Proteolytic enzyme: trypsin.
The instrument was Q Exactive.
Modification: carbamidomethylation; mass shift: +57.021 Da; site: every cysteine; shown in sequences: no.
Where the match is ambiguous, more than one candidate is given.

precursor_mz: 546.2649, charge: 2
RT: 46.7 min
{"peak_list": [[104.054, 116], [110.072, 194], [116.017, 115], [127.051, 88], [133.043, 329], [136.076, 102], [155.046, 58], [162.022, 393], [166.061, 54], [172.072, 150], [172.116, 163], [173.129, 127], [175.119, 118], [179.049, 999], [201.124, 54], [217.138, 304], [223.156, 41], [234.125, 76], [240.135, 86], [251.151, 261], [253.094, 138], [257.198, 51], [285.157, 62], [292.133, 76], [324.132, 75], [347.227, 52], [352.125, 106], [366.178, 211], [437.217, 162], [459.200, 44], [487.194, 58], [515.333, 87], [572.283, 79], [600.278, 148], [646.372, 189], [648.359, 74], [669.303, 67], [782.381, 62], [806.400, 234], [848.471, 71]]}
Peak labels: 110.072: immonium H | 133.043: immonium C(cam) | 136.076: immonium Y | 179.049: y1 | 223.156: a2 | 251.151: b2 | 292.133: y2 | 324.132: int HDA | 366.178: b3 | 437.217: b4 | 487.194: int HDAY | 572.283: a5 | 600.278: b5 | 782.381: b7-H2O
ID: LHDAYLSIC (prob. 0.99)
Modified residues: only the fixed ones
Chemical formula: C48H74N12O15S
Precursor mass error: +3.2 ppm
Share of listed intensity explained: 48%
Cleavages seen: 6 of 8
Source protein: L-lactate dehydrogenase (ldh, A0AA87NS88)
Location: 307-315
Measured neutral mass: 1090.515 Da